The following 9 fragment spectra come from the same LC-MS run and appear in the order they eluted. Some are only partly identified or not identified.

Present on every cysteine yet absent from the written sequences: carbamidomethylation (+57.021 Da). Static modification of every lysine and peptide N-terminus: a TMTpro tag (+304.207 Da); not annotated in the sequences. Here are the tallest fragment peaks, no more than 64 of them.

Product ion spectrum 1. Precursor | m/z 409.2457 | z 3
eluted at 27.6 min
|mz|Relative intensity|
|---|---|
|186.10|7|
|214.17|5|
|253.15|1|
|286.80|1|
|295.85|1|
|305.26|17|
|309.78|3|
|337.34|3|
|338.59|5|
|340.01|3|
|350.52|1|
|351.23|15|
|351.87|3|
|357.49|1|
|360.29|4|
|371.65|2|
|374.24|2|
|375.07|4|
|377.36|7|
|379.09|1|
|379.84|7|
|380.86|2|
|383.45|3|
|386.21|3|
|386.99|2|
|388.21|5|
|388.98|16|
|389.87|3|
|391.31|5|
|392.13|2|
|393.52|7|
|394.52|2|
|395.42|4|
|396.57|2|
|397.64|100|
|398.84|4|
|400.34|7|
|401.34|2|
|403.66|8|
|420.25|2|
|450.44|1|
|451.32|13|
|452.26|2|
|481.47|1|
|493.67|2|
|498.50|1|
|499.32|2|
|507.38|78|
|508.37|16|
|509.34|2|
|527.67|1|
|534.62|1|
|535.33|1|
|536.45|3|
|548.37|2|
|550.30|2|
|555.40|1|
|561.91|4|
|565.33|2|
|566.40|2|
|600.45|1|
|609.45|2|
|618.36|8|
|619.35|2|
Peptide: VNVTGIYR
Est. probability: 65%
Not ruled out: MGAPGGK (confidence 15%)
More than one peptide fits the precursor and some of the fragments.
Assignments, taking the likeliest candidate:
451.32,y(3)
609.45,y(5)
305.26,y(5)++
403.66,p-H2O+++
452.26,y(3) iso1

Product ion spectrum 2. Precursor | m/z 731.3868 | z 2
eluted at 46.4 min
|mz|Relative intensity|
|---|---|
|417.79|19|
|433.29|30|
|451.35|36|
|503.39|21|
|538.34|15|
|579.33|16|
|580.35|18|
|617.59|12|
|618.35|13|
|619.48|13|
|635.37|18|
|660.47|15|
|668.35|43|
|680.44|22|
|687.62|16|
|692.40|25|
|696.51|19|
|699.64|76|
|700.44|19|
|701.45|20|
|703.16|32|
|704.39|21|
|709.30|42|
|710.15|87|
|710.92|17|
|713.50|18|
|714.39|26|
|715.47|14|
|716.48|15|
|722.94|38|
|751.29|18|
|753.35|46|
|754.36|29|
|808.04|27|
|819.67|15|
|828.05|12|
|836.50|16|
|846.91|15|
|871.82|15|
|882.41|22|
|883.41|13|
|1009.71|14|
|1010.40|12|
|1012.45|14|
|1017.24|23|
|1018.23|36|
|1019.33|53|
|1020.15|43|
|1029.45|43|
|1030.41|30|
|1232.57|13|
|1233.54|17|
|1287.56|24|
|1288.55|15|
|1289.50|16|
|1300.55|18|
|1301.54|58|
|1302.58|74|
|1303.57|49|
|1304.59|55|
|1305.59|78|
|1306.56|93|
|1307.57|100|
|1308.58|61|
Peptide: QFEGSTSFVR
Est. probability: 80%
Assignments:
696.51,y(6)
753.35,y(7)
882.41,y(8)
1029.45,y(9)
433.29,b(1)
580.35,b(2)
709.30,b(3)
1287.56,b(9)
1012.45,y(9)-NH3
692.40,b(3)-NH3
754.36,y(7) iso1
883.41,y(8) iso1
1030.41,y(9) iso1
1288.55,b(9) iso1

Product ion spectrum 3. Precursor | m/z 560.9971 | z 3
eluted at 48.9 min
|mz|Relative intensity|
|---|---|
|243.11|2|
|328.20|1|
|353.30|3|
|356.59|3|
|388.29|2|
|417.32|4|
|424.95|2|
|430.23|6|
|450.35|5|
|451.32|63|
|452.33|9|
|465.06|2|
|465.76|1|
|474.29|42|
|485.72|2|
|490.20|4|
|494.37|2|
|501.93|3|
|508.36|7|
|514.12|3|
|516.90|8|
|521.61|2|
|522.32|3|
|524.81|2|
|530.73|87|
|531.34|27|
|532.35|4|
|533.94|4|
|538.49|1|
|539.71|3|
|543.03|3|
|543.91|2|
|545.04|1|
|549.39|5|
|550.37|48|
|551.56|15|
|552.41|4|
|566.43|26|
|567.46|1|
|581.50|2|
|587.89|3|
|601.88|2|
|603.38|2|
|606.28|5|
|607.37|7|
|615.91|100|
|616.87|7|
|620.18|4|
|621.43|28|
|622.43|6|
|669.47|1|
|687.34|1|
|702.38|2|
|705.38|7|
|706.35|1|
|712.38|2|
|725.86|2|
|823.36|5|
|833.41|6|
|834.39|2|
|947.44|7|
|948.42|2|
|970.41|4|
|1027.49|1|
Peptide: MLANLVM(ox)HK
Est. probability: 20%
Not ruled out: DSPEIERVK (confidence 20%)
More than one peptide fits the precursor and some of the fragments.
Assignments, taking the likeliest candidate:
451.32,y(1)
947.44,y(5)
474.29,y(5)++
566.43,y(7)++
549.39,b(2)
620.18,b(3)
615.91,b(8)++
531.34,y(6)++ or b(2)-H2O
452.33,y(1) iso1
948.42,y(5) iso1

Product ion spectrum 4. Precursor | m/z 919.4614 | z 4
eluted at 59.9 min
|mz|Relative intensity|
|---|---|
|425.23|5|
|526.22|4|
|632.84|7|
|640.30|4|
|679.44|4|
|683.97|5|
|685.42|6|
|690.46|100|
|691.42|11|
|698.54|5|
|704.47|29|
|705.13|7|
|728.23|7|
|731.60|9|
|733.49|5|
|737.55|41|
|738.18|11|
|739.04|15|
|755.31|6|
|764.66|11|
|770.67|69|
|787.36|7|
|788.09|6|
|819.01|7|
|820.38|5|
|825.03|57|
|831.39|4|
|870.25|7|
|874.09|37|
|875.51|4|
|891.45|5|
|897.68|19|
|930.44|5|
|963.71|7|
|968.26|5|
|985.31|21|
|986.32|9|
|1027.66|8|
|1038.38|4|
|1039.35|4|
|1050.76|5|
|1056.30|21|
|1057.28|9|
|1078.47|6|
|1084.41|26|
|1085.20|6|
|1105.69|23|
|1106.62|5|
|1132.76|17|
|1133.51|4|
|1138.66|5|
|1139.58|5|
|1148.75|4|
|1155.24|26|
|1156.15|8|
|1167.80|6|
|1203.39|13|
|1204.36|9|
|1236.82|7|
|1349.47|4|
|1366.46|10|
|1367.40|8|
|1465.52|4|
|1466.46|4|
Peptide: GGAVGGEKDPPPPGTQGVVYFADDDNTYSR
Est. probability: 99%
Chemical formula: C149[13C]14H246N38[15N]4O54; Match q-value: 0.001; Residues whose order the peaks leave open: G1-K8, P12-T15, G17-V18, Y28-R30
Assignments:
425.23,y(3)
526.22,y(4)
640.30,y(5)
755.31,y(6)
870.25,y(7)
985.31,y(8)
1056.30,y(9)
1203.39,y(10)
1366.46,y(11)
1465.52,y(12)
1148.75,y(21)++
632.84,b(8)++
690.46,b(9)++
739.04,b(10)++
787.36,b(11)++
963.71,b(15)++
1027.66,b(16)++
1105.69,b(18)++
1155.24,b(19)++
738.18,y(6)-NH3
968.26,y(8)-NH3
1038.38,y(9)-H2O
1349.47,y(11)-NH3
986.32,y(8) iso1
1057.28,y(9) iso1
1204.36,y(10) iso1
1367.40,y(11) iso1
1466.46,y(12) iso1

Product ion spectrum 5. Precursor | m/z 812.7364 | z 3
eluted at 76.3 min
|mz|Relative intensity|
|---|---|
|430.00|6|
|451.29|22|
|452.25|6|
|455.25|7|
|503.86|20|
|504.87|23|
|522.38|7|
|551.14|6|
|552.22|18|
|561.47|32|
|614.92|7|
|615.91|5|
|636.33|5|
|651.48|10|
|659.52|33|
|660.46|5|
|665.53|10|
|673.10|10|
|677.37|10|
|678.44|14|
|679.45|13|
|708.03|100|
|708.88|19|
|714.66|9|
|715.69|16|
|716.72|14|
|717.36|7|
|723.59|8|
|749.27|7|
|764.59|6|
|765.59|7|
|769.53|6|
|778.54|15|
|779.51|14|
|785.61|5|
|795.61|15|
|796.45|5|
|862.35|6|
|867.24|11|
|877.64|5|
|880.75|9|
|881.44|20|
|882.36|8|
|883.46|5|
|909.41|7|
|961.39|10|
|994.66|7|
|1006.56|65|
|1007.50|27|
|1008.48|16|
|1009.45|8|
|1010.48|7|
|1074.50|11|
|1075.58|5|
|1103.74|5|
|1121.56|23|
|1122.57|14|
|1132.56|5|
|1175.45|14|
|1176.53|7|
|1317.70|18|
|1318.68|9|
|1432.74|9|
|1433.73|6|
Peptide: GVMEHLEQQAQGFPEEFR
Est. probability: 60%
Assignments:
451.29,y(3)
677.37,y(5)
881.44,y(7)
659.52,y(16)+++
430.00,b(5)++
614.92,b(8)++
714.66,b(10)++
778.54,b(11)++
880.75,b(13)++
769.53,b(11)-H2O++
452.25,y(3) iso1
882.36,y(7) iso1

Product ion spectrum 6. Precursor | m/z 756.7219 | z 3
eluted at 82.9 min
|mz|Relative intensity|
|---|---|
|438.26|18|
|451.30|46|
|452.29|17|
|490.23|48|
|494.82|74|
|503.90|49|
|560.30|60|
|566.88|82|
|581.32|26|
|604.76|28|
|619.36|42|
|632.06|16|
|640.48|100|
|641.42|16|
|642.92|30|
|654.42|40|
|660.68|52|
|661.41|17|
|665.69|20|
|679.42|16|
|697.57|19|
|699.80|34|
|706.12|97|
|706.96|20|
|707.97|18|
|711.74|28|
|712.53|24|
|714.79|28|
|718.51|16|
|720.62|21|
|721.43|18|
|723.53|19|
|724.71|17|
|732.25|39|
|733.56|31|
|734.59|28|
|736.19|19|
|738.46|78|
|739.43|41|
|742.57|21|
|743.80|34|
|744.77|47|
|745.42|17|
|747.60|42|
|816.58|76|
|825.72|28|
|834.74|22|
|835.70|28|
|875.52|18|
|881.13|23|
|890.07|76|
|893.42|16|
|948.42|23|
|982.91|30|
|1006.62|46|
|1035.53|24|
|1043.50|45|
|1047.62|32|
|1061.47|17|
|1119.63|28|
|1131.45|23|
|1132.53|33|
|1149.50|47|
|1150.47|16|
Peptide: LVCESLINSDTLEWER
Est. probability: 99%
Chemical formula: C92[13C]7H159N23[15N]2O33S; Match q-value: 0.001; Residues whose order the peaks leave open: L1-S5, T11-L12
Assignments:
490.23,y(3)
619.36,y(4)
948.42,y(7)
1035.53,y(8)
1149.50,y(9)
632.06,y(10)++
893.42,b(5)
1006.62,b(6)
1119.63,b(7)
660.68,b(9)++
718.51,b(10)++
825.72,b(12)++
890.07,b(13)++
982.91,b(14)++
1047.62,b(15)++
875.52,b(5)-H2O
881.13,b(13)-H2O++
732.25,y(5) or y(12)++
1150.47,y(9) iso1

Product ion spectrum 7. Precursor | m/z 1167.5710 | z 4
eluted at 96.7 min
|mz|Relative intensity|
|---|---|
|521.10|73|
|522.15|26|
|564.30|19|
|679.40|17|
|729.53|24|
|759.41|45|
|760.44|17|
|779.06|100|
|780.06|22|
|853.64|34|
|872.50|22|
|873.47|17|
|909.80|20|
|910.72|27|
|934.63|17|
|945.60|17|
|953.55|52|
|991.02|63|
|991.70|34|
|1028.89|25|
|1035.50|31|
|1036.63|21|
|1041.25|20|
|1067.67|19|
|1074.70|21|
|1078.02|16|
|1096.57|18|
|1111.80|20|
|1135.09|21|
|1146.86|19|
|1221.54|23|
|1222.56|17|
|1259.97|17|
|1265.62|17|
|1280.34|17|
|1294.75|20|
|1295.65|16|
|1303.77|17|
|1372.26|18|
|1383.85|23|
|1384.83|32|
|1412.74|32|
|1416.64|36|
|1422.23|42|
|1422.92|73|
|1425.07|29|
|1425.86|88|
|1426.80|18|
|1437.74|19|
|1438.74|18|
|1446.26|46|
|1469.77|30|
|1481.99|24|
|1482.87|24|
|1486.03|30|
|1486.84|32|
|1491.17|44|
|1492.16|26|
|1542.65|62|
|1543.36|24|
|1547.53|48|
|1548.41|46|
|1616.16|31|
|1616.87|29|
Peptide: ISPETLEQDGTVMLPDCHTEGQNILFTDGEYINQIAASR
Est. probability: 90%
Chemical formula: C194[13C]7H317N51[15N]2O70S2; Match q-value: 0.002; Residues whose order the peaks leave open: I1-L6, Q8-V12, P15-Q22, N23-I24, T27-D28, G29-E30, N33-R39
Assignments:
759.41,y(7)
872.50,y(8)
1035.50,y(9)
1221.54,y(11)
1437.74,y(13)
1425.07,y(25)++
1481.99,y(26)++
1547.53,y(27)++
945.60,b(6)
1074.70,b(7)
1372.26,b(22)++
1486.03,b(24)++
1542.65,b(25)++
1616.16,b(26)++
760.44,y(7) iso1
1036.63,y(9) iso1
1222.56,y(11) iso1
1438.74,y(13) iso1

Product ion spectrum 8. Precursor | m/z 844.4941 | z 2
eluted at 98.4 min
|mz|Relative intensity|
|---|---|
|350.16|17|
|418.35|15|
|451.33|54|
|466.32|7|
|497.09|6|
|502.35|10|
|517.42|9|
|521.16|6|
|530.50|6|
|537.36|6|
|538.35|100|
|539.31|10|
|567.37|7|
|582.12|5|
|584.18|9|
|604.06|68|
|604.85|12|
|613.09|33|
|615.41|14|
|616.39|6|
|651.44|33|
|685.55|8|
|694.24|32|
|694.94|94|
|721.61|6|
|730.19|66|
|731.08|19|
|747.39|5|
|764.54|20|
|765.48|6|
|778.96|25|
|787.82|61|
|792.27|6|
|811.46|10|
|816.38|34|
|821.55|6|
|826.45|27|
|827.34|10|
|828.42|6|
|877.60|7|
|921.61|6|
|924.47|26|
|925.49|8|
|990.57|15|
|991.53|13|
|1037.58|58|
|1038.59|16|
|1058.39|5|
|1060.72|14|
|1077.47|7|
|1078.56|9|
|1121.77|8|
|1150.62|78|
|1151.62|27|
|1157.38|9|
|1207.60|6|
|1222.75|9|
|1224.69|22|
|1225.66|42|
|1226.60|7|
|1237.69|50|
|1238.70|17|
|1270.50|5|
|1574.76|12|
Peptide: unknown

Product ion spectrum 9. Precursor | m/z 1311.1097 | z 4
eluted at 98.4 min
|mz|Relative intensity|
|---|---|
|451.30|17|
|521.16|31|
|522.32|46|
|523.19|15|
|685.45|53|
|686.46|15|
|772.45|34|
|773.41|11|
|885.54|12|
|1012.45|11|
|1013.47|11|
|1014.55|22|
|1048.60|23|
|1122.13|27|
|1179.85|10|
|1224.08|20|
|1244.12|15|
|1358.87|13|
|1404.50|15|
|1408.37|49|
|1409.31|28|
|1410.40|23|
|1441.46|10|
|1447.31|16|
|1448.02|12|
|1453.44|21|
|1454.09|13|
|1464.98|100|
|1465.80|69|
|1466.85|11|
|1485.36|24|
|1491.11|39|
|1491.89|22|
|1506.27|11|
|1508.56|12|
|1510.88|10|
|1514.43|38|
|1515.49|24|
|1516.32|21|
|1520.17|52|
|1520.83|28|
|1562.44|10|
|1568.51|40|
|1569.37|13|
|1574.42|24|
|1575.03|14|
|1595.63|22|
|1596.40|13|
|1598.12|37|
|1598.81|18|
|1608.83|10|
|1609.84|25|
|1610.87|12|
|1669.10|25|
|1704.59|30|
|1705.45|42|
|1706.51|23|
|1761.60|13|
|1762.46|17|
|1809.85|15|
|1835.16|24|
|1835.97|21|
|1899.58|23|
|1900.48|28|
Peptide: TCNCETEDYGEKFDENDVITCFANFESDEVELSYAK
Est. probability: 99%
Chemical formula: C207[13C]21H341N47[15N]6O81S3; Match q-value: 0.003; Residues whose order the peaks leave open: T1-K12, N16-D17, T20-C21, F25-E26, S27-V30
Assignments:
451.30,y(1)
522.32,y(2)
685.45,y(3)
772.45,y(4)
885.54,y(5)
1014.55,y(6)
1048.60,b(12)++
1122.13,b(13)++
1179.85,b(14)++
1244.12,b(15)++
1358.87,b(17)++
1408.37,b(18)++
1464.98,b(19)++
1595.63,b(21)++
1669.10,b(22)++
1704.59,b(23)++
1761.60,b(24)++
1899.58,b(26)++
1506.27,b(20)-H2O++
1835.16,b(25)++ or y(13)
523.19,y(2) iso1
686.46,y(3) iso1
773.41,y(4) iso1

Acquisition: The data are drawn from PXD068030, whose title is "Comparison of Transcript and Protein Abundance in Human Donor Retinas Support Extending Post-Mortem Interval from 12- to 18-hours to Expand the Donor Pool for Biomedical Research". Sample organism: Homo sapiens. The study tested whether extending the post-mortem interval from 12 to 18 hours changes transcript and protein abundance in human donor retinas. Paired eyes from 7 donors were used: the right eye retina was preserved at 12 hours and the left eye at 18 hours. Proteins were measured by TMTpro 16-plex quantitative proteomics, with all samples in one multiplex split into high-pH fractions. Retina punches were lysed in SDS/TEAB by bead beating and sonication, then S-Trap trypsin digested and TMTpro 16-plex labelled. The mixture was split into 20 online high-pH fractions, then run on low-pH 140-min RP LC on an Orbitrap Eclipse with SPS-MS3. Sample details: material: retina (macular punch inferior to fovea); mixed in multiplex: post-mortem interval 12 h and 18 h, 7 donors; fraction: high pH fraction 22% acetonitrile. Cleavage enzyme: trypsin. The instrument in this experiment was Orbitrap Eclipse; ions were fragmented by CID. Fragments were measured at unit resolution, so match them within 0.5 m/z.